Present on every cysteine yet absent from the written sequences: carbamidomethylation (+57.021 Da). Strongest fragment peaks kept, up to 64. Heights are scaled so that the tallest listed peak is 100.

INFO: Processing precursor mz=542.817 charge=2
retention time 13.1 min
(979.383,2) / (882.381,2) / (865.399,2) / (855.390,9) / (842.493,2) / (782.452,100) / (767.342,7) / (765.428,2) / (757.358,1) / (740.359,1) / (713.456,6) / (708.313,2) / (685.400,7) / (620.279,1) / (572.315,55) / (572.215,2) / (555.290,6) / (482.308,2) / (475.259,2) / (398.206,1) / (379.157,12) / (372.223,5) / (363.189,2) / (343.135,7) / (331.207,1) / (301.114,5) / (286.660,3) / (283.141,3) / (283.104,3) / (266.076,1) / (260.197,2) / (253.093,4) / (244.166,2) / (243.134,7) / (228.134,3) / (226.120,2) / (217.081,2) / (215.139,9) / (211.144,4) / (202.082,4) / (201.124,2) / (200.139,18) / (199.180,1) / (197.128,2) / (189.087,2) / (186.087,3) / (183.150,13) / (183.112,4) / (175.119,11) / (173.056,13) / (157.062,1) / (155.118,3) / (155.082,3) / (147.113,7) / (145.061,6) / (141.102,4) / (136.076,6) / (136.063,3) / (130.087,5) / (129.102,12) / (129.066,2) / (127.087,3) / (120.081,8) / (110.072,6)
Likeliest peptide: IEEPVKEIK
Probability: 90%
Alternatives: none close
Modified residues: none
Elemental formula: C49H85N11O16
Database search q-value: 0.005
Neutral mass: 1083.619 Da
Assigned peaks:
129.102: y1-H2O
130.087: y1-NH3
147.113: y1
215.139: a2
243.134: b2
260.197: y2
713.456: y6
842.493: y7
Likely also present: DGQPLPSNVR, 2+, precursor 541.78. Ions: b2 173.056, y1 175.119, b3 301.114, y4 475.259, y5 572.315, y6 685.400, y7 782.452

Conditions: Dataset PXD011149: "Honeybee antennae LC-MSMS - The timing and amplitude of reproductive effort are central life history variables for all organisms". Organism(s): Apis mellifera. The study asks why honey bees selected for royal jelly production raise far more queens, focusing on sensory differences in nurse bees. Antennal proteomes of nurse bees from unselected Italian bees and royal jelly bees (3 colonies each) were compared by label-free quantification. The peptides come from proteins digested with trypsin. Spectrometer: Q Exactive.